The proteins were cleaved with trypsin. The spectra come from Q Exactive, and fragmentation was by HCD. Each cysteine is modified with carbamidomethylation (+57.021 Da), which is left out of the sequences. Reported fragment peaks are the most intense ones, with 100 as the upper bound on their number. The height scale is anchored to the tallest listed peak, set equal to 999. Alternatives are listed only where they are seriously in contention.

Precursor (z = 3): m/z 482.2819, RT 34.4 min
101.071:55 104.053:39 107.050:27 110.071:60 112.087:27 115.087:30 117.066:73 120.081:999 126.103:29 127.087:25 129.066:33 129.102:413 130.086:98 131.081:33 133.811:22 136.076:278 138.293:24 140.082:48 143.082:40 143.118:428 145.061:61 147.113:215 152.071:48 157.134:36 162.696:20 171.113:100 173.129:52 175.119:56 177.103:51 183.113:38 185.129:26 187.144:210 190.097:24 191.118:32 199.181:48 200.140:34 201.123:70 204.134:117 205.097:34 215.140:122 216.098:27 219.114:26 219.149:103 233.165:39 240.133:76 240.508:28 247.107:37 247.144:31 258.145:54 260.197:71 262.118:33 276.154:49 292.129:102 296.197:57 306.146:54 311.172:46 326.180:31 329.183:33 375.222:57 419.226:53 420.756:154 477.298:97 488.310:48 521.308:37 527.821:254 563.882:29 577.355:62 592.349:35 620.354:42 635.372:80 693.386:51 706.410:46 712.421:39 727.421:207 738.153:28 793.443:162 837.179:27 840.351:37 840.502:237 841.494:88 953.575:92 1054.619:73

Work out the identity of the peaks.
112.087 imm R-NH3, 117.066 a2, 120.081 imm F, 129.102 y1-H2O, 130.086 y1-NH3, 145.061 b2, 147.113 y1, 204.134 y2, 292.129 b3, 311.172 int(PNV), 420.756 y8++, 477.298 y9++, 527.821 y10++, 577.355 y11++, 727.421 y7, 840.502 y8

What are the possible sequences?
{"SGFVTLIGRPNVGK": 0.99}